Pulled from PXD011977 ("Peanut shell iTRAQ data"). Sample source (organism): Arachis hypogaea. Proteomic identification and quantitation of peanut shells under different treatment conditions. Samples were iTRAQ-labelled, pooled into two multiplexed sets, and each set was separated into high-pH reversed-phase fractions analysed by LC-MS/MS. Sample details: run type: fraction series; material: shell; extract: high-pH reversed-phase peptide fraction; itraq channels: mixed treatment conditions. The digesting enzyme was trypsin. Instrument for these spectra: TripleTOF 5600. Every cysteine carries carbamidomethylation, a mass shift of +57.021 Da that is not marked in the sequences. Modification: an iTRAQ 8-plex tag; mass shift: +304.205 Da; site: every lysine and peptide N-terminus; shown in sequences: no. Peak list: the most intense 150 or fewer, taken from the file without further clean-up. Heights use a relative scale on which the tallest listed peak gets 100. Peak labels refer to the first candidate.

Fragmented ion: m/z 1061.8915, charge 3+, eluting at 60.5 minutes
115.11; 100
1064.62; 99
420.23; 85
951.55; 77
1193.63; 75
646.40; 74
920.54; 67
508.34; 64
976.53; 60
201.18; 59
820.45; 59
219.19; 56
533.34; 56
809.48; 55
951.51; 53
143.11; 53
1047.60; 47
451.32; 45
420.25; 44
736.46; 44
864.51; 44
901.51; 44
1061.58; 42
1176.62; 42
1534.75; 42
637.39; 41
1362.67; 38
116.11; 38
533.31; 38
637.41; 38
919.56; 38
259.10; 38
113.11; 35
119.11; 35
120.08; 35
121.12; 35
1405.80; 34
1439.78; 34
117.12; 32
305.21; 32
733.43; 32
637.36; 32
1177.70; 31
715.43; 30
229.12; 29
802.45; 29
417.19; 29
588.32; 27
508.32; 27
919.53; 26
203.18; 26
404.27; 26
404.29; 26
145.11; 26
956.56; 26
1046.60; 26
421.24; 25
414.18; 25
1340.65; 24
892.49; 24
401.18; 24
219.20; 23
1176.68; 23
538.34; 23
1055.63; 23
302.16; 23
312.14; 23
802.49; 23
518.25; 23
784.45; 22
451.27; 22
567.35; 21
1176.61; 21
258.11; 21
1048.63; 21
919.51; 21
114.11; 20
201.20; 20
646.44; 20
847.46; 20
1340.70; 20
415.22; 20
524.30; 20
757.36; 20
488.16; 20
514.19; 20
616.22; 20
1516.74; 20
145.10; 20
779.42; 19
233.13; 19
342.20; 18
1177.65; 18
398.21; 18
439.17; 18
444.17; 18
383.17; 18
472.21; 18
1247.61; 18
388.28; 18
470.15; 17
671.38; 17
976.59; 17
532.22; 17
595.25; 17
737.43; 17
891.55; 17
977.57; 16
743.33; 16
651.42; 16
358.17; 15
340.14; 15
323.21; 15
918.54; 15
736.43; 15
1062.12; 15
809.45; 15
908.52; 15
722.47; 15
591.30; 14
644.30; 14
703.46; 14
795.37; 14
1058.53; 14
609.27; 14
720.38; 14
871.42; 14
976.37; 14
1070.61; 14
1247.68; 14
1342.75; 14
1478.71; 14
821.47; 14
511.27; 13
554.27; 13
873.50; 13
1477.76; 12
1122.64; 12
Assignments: 113.11 -> tag reporter, 114.11 -> tag reporter, 115.11 -> tag reporter, 116.11 -> tag reporter, 117.12 -> tag reporter, 119.11 -> tag reporter, 121.12 -> tag reporter, 305.21 -> cleaved tag, 420.23 -> b1, 451.32 -> y1, 508.34 -> y2, 524.30 -> y7-NH3++, 637.39 -> y3, 646.40 -> b3, 715.43 -> b4-H2O, 733.43 -> b4, 736.46 -> y4, 802.45 -> b5-H2O, 864.51 -> y5, 891.55 -> a6, 919.53 -> b6, 951.55 -> y6, 1046.60 -> y7-H2O, 1047.60 -> b8, 1064.62 -> y7, 1176.62 -> b9, 1177.70 -> y8, 1247.68 -> b10, 1405.80 -> y10, 1516.74 -> b13-H2O, 1534.75 -> b13
Possible peptides:
1. N(deam)ILSSVGAEADDGMIDLLLSQVEGK (near certain, 99%)
Chemical formula: C123[13C]14H231N33[15N]2O48S; Share of listed intensity explained: 33%; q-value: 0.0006; From protein: 60S acidic ribosomal protein (Ahy_A01g004004, A0A445EUK7); Taxon: Arachis hypogaea; Measured neutral mass: 3182.653 Da; Residues the ladder does not order: S5-V6, G7-A8, D11-G13, M14-I15, D16-L17